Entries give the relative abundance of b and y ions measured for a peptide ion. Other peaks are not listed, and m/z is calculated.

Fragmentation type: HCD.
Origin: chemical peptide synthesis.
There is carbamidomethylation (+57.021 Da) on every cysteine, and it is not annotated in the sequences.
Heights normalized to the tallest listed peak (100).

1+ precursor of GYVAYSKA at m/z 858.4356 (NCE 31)
(218.150 30)[y2] (221.092 33)[b2] (305.182 39)[y3] (320.160 100)[b3] (391.198 71)[b4]
(468.245 38)[y4] (539.282 27)[y5] (554.261 15)[b5] (638.351 13)[y6] (641.293 7)[b6]

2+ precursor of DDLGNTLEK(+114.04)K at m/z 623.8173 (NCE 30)
(147.113 12)[y1] (231.061 34)[b2] (344.145 13)[b3] (389.251 29)[y2] (401.167 10)[b4]
(423.738 2)[y6(2+)] (452.248 3)[y7(2+)] (508.790 22)[y8(2+)] (515.210 4)[b5] (518.293 23)[y3]
(566.304 3)[y9(2+)] (616.257 7)[b6] (631.377 28)[y4] (729.341 2)[b7] (732.425 35)[y5]
(846.468 36)[y6] (858.384 1)[b8] (903.489 100)[y7] (1016.573 9)[y8] (1100.522 2)[b9]

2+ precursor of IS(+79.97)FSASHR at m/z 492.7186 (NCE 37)
(175.119 48)[y1] (235.627 4)[y4(2+)] (279.143 14)[y5(2+)] (281.090 4)[b2] (312.178 13)[y2]
(352.677 1)[y6(2+)] (399.210 41)[y3] (470.247 49)[y4] (557.279 100)[y5] (704.347 29)[y6]
(871.346 2)[y7]

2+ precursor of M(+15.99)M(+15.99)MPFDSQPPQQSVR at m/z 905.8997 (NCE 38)
(175.119 14)[y1] (274.187 2)[y2] (295.078 7)[b2] (361.219 7)[y3] (406.225 2)[y7(2+)]
(426.119 9)[b3] (489.278 6)[y4] (617.337 2)[y5] (714.389 15)[y6] (811.442 100)[y7]
(939.501 7)[y8] (1026.533 33)[y9] (1141.560 14)[y10] (1288.628 3)[y11] (1385.681 27)[y12]

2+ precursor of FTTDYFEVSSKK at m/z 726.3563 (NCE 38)
(147.113 24)[y1] (249.123 64)[b2] (275.208 31)[y2] (362.240 42)[y3] (412.729 2)[y7(2+)]
(449.272 100)[y4] (465.198 13)[b4] (494.261 6)[y8(2+)] (548.340 66)[y5] (551.774 4)[y9(2+)]
(602.298 4)[y10(2+)] (628.261 9)[b5] (652.822 1)[y11(2+)] (677.383 55)[y6] (824.451 74)[y7]
(987.515 48)[y8] (1102.542 37)[y9] (1203.589 40)[y10] (1304.637 9)[y11]

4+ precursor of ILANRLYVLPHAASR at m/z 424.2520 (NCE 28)
(175.119 2)[y1] (227.175 7)[b2] (271.146 12)[y5(2+)] (319.672 48)[y6(2+)] (333.188 6)[y3]
(376.214 5)[y7(2+)] (404.225 25)[y4] (466.265 4)[y12(3+)] (472.290 1)[b8(2+)] (489.944 100)[y13(3+)]
(527.639 72)[y14(3+)] (541.284 16)[y5] (568.357 1)[b5] (638.337 41)[y6] (734.413 2)[y13(2+)]
(751.421 3)[y7] (943.572 9)[b8]